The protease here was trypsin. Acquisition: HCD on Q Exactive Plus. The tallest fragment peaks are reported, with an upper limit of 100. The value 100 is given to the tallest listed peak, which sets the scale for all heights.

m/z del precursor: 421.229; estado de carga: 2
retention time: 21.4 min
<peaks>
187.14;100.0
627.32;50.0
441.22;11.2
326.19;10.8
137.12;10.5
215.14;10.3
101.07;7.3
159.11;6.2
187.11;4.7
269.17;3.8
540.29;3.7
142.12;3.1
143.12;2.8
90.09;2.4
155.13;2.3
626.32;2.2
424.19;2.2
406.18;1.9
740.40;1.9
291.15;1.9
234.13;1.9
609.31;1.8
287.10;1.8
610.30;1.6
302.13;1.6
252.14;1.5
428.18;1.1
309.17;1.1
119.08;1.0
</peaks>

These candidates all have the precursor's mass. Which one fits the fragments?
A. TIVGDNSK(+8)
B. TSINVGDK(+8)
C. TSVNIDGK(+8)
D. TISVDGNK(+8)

Answer: D (TISVDGNK(+8)).

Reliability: 99%
What each peak is: 137.12 = y1-H2O; 155.13 = y1; 159.11 = internal-SV-CO; 187.11 = internal-SV; 187.14 = a2; 215.14 = b2; 252.14 = y2-NH3; 269.17 = y2; 287.10 = internal-DGN; 302.13 = internal-SVD; 309.17 = y3-NH3; 326.19 = y3; 424.19 = y4-NH3; 441.22 = y4; 540.29 = y5; 609.31 = y6-H2O; 610.30 = y6-NH3; 627.32 = y6; 740.40 = y7